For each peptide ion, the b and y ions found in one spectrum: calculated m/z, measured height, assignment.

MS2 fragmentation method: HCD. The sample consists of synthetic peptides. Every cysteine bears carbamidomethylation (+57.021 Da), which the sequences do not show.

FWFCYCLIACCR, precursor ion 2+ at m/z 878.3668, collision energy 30
334.15,87.74 = b(2)
495.18,25.59 = y(3)
566.22,84.67 = y(4)
679.30,25.10 = y(5)
792.39,50.54 = y(6)
952.42,100.00 = y(7)
1115.48,45.97 = y(8)
1275.51,91.55 = y(9)
1422.58,72.02 = y(10)

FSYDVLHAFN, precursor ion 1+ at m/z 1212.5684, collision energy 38
133.06,7.46 = y(1)
235.11,59.91 = b(2)
280.13,8.23 = y(2)
398.17,5.78 = b(3)
488.23,22.28 = y(4)
513.20,100.00 = b(4)
612.27,17.21 = b(5)
725.35,7.79 = b(6)
862.41,12.05 = b(7)
933.45,3.04 = b(8)

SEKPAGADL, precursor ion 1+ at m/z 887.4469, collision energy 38
132.10,3.49 = y(1)
217.08,6.62 = b(2)
247.13,43.77 = y(2)
318.17,4.69 = y(3)
345.18,6.96 = b(3)
375.19,7.75 = y(4)
442.23,12.93 = b(4)
446.22,12.88 = y(5)
543.28,100.00 = y(6)
671.37,20.17 = y(7)

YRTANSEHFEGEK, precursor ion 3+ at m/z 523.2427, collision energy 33
147.11,77.15 = y(1)
320.17,11.27 = b(2)
333.18,31.18 = y(3)
373.68,85.74 = y(6)^2
421.22,11.73 = b(3)
462.22,24.61 = y(4)
480.22,96.92 = b(8)^2
481.71,8.39 = y(8)^2
553.75,41.48 = b(9)^2
606.30,42.04 = b(5)
609.29,86.72 = y(5)
618.28,65.09 = b(10)^2
646.79,59.33 = b(11)^2
693.33,34.59 = b(6)
711.31,86.82 = b(12)^2
746.35,48.46 = y(6)
822.37,100.00 = b(7)
959.43,13.89 = b(8)

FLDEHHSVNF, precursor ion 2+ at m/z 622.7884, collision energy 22
166.09,75.59 = y(1)
261.16,31.35 = b(2)
280.13,98.39 = y(2)
376.19,15.05 = b(3)
379.20,10.21 = y(3)
483.23,30.47 = b(8)^2
492.71,29.39 = y(8)^2
603.29,11.02 = y(5)
740.35,18.63 = y(6)
779.35,21.64 = b(6)
866.38,18.02 = b(7)
965.45,89.75 = b(8)
984.42,100.00 = y(8)
1079.49,16.82 = b(9)
1097.50,13.31 = y(9)

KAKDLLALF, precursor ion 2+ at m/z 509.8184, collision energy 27
166.09,56.49 = y(1)
200.14,2.25 = b(2)
279.17,43.31 = y(2)
328.23,2.17 = b(3)
335.22,2.68 = b(6)^2
350.21,3.20 = y(3)
370.74,23.00 = b(7)^2
427.28,49.71 = b(8)^2
443.26,3.19 = b(4)
463.29,0.62 = y(4)
556.35,7.42 = b(5)
576.38,1.01 = y(5)
669.43,27.69 = b(6)
740.47,100.00 = b(7)
819.50,2.83 = y(7)
853.55,49.49 = b(8)
890.53,5.43 = y(8)

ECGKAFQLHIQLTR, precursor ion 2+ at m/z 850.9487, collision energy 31
175.12,20.01 = y(1)
276.17,14.23 = y(2)
290.08,21.23 = b(2)
347.10,5.75 = b(3)
389.25,17.52 = y(3)
475.20,6.37 = b(4)
517.31,50.34 = y(4)
546.23,30.25 = b(5)
578.34,2.13 = y(9)^2
613.85,12.28 = y(10)^2
630.39,43.65 = y(5)
677.90,17.76 = y(11)^2
693.30,13.62 = b(6)
706.41,36.28 = y(12)^2
767.45,80.42 = y(6)
786.43,30.62 = y(13)^2
821.36,7.18 = b(7)
880.54,60.45 = y(7)
934.45,7.39 = b(8)
1008.59,67.33 = y(8)
1071.50,13.13 = b(9)
1155.66,92.97 = y(9)
1184.59,12.31 = b(10)
1226.70,100.00 = y(10)
1312.65,3.58 = b(11)
1354.80,5.59 = y(11)
1411.82,19.59 = y(12)
1425.73,1.84 = b(12)
1526.78,4.30 = b(13)

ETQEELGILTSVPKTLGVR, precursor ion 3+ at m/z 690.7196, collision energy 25
175.12,2.71 = y(1)
231.10,3.55 = b(2)
359.16,3.15 = b(3)
385.75,8.36 = y(7)^2
529.32,11.85 = y(10)^2
585.86,29.88 = y(11)^2
642.41,11.46 = y(12)^2
670.92,100.00 = y(13)^2
727.46,53.03 = y(14)^2
770.49,10.73 = y(7)
791.98,46.19 = y(15)^2
813.93,4.37 = b(15)^2
856.50,51.03 = y(16)^2
920.53,18.73 = y(17)^2
1057.64,4.48 = y(10)

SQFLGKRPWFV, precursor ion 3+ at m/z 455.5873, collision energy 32
118.09,43.48 = y(1)
216.10,85.64 = b(2)
265.15,14.37 = y(2)
363.17,18.64 = b(3)
445.26,8.70 = y(7)^2
501.80,12.74 = y(8)^2
548.29,6.30 = y(4)
575.33,31.96 = y(9)^2
704.39,15.65 = y(5)
832.48,6.21 = y(6)
889.50,100.00 = y(7)
1002.59,14.42 = y(8)

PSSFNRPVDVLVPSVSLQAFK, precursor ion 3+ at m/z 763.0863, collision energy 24
147.11,1.36 = y(1)
185.09,5.65 = b(2)
272.12,0.93 = b(3)
294.18,1.04 = y(2)
345.17,0.20 = b(6)^2
365.22,1.44 = y(3)
419.19,0.51 = b(4)
443.23,2.35 = b(8)^2
488.78,84.18 = y(9)^2
493.28,1.94 = y(4)
500.75,17.57 = b(9)^2
533.24,0.39 = b(5)
538.31,9.69 = y(10)^2
550.28,53.22 = b(10)^2
606.82,100.00 = b(11)^2
656.36,44.17 = b(12)^2
689.34,2.49 = b(6)
693.39,5.00 = y(6)
704.88,1.69 = b(13)^2
748.40,0.80 = b(14)^2
792.46,3.24 = y(7)
841.45,0.35 = b(16)^2
879.49,5.63 = y(8)
885.46,1.66 = b(8)
935.03,0.51 = y(17)^2
976.55,84.96 = y(9)
997.54,0.38 = b(19)^2
1000.48,2.51 = b(9)
1008.57,0.45 = y(18)^2
1052.08,2.80 = y(19)^2
1075.61,6.65 = y(10)
1095.60,2.30 = y(20)^2
1099.55,4.47 = b(10)
1188.70,1.22 = y(11)
1212.64,9.56 = b(11)
1287.77,0.40 = y(12)
1311.71,16.99 = b(12)

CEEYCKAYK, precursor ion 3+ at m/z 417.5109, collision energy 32
147.11,100.00 = y(1)
290.08,33.98 = b(2)
310.18,40.31 = y(2)
335.17,21.04 = y(5)^2
381.21,44.34 = y(3)
416.70,25.83 = y(6)^2
419.12,24.68 = b(3)
481.23,6.66 = y(7)^2
509.31,21.23 = y(4)
582.19,7.45 = b(4)
669.34,20.96 = y(5)
832.40,9.38 = y(6)

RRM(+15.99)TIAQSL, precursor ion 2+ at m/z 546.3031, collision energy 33
132.10,42.50 = y(1)
219.13,100.00 = y(2)
281.15,6.96 = b(4)^2
313.21,9.69 = b(2)
337.69,5.46 = b(5)^2
347.19,23.65 = y(3)
373.21,28.12 = b(6)^2
418.23,14.17 = y(4)
437.24,55.18 = b(7)^2
460.24,6.43 = b(3)
480.76,45.02 = b(8)^2
531.31,10.88 = y(5)
632.36,6.39 = y(6)
745.41,7.82 = b(6)

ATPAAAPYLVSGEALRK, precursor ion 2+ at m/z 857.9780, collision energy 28
147.11,0.20 = y(1)
173.09,2.09 = b(2)
270.14,1.65 = b(3)
303.21,1.17 = y(2)
341.18,5.65 = b(4)
412.22,11.62 = b(5)
416.30,0.32 = y(3)
483.26,18.73 = b(6)
487.34,1.61 = y(4)
580.31,0.38 = b(7)
616.38,0.48 = y(5)
616.85,15.30 = y(11)^2
652.37,8.05 = y(12)^2
673.40,3.47 = y(6)
687.89,5.51 = y(13)^2
723.41,1.67 = y(14)^2
743.37,0.49 = b(8)
760.43,9.86 = y(7)
771.94,100.00 = y(15)^2
822.46,3.79 = y(16)^2
856.46,1.17 = b(9)
859.50,9.58 = y(8)
955.52,0.94 = b(10)
972.58,3.91 = y(9)
1135.65,3.11 = y(10)
1228.62,0.32 = b(13)
1232.70,73.63 = y(11)
1303.74,16.39 = y(12)
1374.77,7.39 = y(13)
1445.81,2.13 = y(14)
1542.86,3.41 = y(15)

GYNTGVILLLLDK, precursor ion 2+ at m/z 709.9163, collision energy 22
147.11,4.88 = y(1)
221.09,25.85 = b(2)
262.14,21.37 = y(2)
335.14,21.15 = b(3)
375.22,31.98 = y(3)
436.18,39.92 = b(4)
488.31,36.13 = y(4)
493.20,13.34 = b(5)
542.85,1.13 = y(10)^2
592.27,28.00 = b(6)
599.87,33.47 = y(11)^2
601.39,28.88 = y(5)
681.41,3.42 = y(12)^2
705.36,13.33 = b(7)
714.48,42.60 = y(6)
818.44,10.83 = b(8)
827.56,100.00 = y(7)
926.63,35.57 = y(8)
931.52,13.49 = b(9)
983.65,98.24 = y(9)
1044.61,14.39 = b(10)
1084.70,48.51 = y(10)
1157.69,7.54 = b(11)
1198.74,35.25 = y(11)
1272.72,1.97 = b(12)